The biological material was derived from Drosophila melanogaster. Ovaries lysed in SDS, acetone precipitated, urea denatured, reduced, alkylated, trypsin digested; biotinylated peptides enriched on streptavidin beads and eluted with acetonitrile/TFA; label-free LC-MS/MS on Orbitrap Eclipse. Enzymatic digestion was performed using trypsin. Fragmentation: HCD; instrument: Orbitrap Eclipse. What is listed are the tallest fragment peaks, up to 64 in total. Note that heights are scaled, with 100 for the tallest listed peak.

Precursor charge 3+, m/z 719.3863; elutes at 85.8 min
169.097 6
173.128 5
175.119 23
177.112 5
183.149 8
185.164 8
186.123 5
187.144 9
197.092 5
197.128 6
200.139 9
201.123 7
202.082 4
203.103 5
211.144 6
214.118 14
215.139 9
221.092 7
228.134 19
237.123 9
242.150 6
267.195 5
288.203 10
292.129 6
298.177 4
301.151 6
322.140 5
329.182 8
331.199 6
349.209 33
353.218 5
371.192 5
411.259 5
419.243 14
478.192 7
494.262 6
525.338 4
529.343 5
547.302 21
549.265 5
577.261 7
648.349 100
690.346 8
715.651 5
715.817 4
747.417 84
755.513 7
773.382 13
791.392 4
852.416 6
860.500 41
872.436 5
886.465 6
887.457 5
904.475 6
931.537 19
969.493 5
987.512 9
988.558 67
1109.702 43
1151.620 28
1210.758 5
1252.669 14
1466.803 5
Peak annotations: {"175.119": "y1", "288.203": "y2", "419.243": "y3", "547.302": "y4", "648.349": "y5", "747.417": "y6", "860.500": "y7", "931.537": "y8", "988.558": "y9", "1151.620": "y10", "1252.669": "y11", "1466.803": "y13", "214.118": "b2", "301.151": "b3", "577.261": "b5", "690.346": "b6", "791.392": "b7", "904.475": "b8", "197.092": "b2-NH3", "773.382": "b7-H2O", "886.465": "b8-H2O", "887.457": "b8-NH3", "987.512": "b9-H2O", "186.123": "a2", "549.265": "a5", "173.128": "internal VT-CO", "187.144": "internal LT-CO", "197.128": "internal LT-H2O", "201.123": "internal VT", "202.082": "internal NS", "215.139": "internal LT", "221.092": "internal YG", "242.150": "internal GAL", "292.129": "internal YGA", "322.140": "internal TYG", "329.182": "internal VTQ", "478.192": "internal NSEF"}
Likeliest peptide: VNSEFLTLTYGALVTQMLR
Est. probability: 99%
Other contenders: none close
Modifications: none | Precursor error: +1.1 ppm | Cleavages seen: 16 of 18 | Source protein: Trafficking protein particle complex subunit (Bet3, Q9VSY8) | Precursor neutral mass: 2155.137 Da | Residues whose order the peaks leave open: V1-N2, E4-F5